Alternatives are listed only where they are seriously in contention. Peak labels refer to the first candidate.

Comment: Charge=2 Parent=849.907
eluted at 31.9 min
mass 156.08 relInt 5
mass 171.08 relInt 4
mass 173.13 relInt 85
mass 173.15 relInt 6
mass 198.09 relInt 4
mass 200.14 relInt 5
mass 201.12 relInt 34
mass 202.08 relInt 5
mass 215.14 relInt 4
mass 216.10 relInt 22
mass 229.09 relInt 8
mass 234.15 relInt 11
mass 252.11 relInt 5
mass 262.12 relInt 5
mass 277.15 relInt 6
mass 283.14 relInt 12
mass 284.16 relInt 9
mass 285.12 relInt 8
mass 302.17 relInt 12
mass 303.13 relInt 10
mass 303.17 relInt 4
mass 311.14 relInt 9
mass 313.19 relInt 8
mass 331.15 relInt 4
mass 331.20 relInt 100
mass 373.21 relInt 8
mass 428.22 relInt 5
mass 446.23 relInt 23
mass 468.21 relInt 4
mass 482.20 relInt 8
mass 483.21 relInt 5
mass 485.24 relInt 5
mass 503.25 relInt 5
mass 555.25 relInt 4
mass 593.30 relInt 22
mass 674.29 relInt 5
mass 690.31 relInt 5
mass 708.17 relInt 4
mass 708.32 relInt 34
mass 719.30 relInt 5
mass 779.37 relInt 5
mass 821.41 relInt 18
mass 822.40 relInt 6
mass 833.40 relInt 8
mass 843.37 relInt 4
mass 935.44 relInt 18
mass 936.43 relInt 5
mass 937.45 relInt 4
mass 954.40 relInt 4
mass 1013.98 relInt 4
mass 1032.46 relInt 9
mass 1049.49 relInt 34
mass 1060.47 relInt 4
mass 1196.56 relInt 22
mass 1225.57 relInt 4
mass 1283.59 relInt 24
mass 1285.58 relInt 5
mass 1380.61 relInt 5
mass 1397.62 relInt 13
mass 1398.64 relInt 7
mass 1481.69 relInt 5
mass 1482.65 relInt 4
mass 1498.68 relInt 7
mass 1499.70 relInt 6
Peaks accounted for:
mz,ion
234.15,y2 +SK
331.20,y3 +P
446.23,y4 +D
593.30,y5 +F
708.32,y6 +D
821.41,y7 +L
935.44,y8 +N
1049.49,y9 +N
1196.56,y10 +F
1283.59,y11 +S
1397.62,y12 +N
1498.68,y13 +T
201.12,b2 +SL
302.17,b3 +T
503.25,b5 +NS
313.19,y3-H2O
428.22,y4-H2O
690.31,y6-H2O
1032.46,y9-NH3
1380.61,y12-NH3
284.16,b3-H2O
485.24,b5-H2O
173.13,a2
198.09,internal TN-H2O
202.08,internal NS
216.10,internal TN
229.09,internal NN
262.12,internal FN
285.12,internal TNS-H2O
303.13,internal TNS
Proposed sequence: SLTNSFNNLDFDPSK
Match probability: 0.99
PTMs: none; Molecular formula: C74H111N19O27; Theoretical neutral mass: 1697.7897 Da; Intensity explained: 76%; Cleavages seen: 12 of 14; Measured neutral mass: 1697.799 Da; Stretches of unproven order: S1-L2, S14-K15

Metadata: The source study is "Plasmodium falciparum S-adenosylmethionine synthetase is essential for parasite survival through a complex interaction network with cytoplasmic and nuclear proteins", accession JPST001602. Experimental condition: organism: Plasmodium falciparum; strain: NF54; extract: streptavidin pull-down of biotinylated proteins; method: nanoLC-MS/MS Orbitrap Exploris 480 DDA positive mode. The proteins had been digested by trypsin. For these spectra the fragmentation method was HCD.